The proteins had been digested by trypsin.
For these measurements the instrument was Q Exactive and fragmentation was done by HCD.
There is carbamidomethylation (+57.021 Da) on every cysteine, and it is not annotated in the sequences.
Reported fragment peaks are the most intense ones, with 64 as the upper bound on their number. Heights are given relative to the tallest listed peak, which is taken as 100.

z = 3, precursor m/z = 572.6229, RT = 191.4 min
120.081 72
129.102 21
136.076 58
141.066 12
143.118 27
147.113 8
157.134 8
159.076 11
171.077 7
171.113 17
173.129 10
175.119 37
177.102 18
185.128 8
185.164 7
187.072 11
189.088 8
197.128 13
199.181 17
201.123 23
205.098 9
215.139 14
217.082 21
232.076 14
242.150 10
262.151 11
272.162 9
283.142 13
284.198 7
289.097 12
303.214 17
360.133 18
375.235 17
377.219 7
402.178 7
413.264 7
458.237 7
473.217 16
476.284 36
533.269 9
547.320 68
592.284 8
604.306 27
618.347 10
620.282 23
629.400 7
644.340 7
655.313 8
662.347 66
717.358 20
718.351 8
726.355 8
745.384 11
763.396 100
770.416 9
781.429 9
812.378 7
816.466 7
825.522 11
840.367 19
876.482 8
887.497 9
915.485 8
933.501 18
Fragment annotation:
y1 +R: 175.119
y2 +S: 262.151
y3 +L: 375.235
y4 +T: 476.284
y5 +A: 547.320
y6 +D: 662.347
y7 +T: 763.396
y8 +I: 876.482
y9 +G: 933.501
b2 +AC: 232.076
b3 +Q: 360.133
b4 +L: 473.217
b5 +F: 620.282
b7 +YG: 840.367
y6-H2O: 644.340
y7-H2O: 745.384
y9-H2O: 915.485
a7: 812.378
GI-CO internal: 143.118
DA-CO internal: 159.076
GI internal: 171.113
LS-CO internal: 173.129
DA internal: 187.072
TD-CO internal: 189.088
IT-H2O internal: 197.128
LS internal: 201.123
IT internal: 215.139
TD internal: 217.082
QL internal: 242.150
GIT internal: 272.162
CQ internal: 289.097
CQL internal: 402.178
F immonium: 120.081
Y immonium: 136.076
Best candidate: ACQLFYGITDATLSR
Match probability: 0.99
Mods: only the fixed ones; Formula: C75H118N20O24S; Monoisotopic mass: 1714.8349 Da; Error: +7.0 ppm; Share of listed intensity explained: 71%; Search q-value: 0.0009